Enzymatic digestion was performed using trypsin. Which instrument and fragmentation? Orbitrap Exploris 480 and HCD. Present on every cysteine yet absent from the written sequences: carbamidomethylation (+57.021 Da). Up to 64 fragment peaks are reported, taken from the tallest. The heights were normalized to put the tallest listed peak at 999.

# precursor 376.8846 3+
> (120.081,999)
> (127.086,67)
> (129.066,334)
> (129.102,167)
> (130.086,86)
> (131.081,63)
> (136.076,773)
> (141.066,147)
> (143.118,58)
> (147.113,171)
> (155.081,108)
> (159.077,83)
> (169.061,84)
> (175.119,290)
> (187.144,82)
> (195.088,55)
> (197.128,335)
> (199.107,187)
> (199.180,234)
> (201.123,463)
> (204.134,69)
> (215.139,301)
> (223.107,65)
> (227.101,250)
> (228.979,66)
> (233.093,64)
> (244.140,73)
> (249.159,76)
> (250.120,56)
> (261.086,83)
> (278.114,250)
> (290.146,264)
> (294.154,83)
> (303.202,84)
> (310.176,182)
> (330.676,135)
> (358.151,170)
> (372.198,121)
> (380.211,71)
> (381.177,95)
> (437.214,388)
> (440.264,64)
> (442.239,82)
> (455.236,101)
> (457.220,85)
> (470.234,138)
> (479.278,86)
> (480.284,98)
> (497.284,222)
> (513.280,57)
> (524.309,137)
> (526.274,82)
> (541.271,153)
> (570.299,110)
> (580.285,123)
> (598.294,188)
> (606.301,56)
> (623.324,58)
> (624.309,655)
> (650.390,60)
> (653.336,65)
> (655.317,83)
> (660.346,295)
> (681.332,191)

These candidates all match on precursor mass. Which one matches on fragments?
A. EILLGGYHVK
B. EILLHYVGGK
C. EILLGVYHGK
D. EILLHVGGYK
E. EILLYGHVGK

Option E. b and y ions with a match: 4 for A, 5 for B, 4 for C, 4 for D and 7 for E.

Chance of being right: 99%
Fragment annotation:
- 136.076: immonium Y
- 215.139: a2
- 660.346: y6
- 497.284: y5
- 147.113: y1
- 358.151: int(YGH)
- 129.102: y1-H2O
- 330.676: y6 2+
- 130.086: y1-NH3
- 457.220: int(YGHV)
- 303.202: y3
- 294.154: int(GHV)
- 204.134: y2
- 440.264: y4